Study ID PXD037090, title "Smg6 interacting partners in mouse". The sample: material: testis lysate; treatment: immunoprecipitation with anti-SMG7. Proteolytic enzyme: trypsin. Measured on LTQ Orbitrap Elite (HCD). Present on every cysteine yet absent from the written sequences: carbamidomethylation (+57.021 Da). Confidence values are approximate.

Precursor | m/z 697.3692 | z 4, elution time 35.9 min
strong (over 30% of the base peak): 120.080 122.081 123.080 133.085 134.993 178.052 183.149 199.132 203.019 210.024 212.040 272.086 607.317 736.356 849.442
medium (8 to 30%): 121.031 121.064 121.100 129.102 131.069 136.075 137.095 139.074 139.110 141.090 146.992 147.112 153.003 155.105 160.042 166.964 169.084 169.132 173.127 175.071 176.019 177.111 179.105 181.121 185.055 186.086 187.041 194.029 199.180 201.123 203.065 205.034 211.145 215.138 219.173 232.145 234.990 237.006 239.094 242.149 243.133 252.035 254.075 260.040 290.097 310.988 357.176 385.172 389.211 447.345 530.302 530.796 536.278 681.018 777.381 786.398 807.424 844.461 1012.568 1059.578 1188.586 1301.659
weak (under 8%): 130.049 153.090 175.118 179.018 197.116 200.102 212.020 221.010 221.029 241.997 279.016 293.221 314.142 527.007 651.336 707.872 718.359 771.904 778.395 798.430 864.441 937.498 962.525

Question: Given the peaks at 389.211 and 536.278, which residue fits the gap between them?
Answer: The two peaks differ by 147.067; this matches phenylalanine (F), residue mass 147.068.

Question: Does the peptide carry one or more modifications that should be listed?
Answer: Nope.

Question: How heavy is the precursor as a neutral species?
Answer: The m/z less the proton mass (1.00728), all multiplied by 4, is 2785.448 Da.

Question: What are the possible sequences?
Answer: DSSITGELEKQLLQANPILEAFGNAK [99%]

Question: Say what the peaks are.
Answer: 147.11 = y1, 389.21 = y4, 536.28 = y5, 607.32 = y6, 736.36 = y7, 849.44 = y8, 962.53 = y9, 1059.58 = y10, 530.30 = y10(2+), 203.07 = b2, 290.10 = b3, 1188.59 = b11, 1301.66 = b12, 651.34 = b12(2+), 707.87 = b13(2+), 771.90 = b14(2+), 807.42 = b15(2+), 864.44 = b16(2+), 129.10 = y1-H2O, 201.12 = y2-NH3, 718.36 = y7-H2O, 185.06 = b2-H2O, 272.09 = b3-H2O, 385.17 = b4-H2O, 175.07 = a2, 314.14 = QAN internal, 120.08 = immonium F

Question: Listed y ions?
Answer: y1, y4, y5, y6, y7, y8, y9 and y10.

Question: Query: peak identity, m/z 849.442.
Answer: mz=849.442; ion=y8; description=the last 8 residues (LEAFGNAK), charge 1+